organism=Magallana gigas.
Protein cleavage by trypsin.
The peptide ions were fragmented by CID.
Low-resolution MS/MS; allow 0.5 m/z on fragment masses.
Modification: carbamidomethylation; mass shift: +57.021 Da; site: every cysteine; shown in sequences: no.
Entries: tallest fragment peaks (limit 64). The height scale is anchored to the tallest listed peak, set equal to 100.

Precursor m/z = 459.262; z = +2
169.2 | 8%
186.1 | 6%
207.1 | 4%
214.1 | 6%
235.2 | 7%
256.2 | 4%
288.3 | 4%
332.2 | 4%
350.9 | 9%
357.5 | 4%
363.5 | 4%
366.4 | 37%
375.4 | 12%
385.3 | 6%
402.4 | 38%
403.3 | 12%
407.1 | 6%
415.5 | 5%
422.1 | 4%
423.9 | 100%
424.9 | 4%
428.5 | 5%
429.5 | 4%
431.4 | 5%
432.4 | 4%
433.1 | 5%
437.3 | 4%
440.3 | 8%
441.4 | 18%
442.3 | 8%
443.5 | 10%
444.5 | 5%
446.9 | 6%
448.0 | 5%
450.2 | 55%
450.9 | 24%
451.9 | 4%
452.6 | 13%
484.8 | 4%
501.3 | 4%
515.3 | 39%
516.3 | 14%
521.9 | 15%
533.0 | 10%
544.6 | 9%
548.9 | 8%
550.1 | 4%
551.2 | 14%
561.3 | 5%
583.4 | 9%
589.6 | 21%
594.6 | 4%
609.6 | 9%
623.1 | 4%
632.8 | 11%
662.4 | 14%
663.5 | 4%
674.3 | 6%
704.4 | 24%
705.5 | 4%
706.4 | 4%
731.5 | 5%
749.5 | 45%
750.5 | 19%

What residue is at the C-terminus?
Arginine, written R.

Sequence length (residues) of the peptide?
The peptide has 8 residues.

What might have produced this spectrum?
APSFINLR (secure)

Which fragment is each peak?
169.2: b2
256.2: b3
288.3: y2
366.4: y6-18(2+)
375.4: y6(2+)
402.4: y3
423.9: y7(2+)
450.2: parent-18(2+)
515.3: y4
662.4: y5
663.5: y5 M+1
731.5: y6-18
749.5: y6
750.5: y6 M+1

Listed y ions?
y2, y3, y4, y5, y6 and y7.

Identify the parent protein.
Calpain-A (CGI_10026186, K1Q056), residues 614 to 621; the same sequence is also encoded elsewhere (other genes: 1).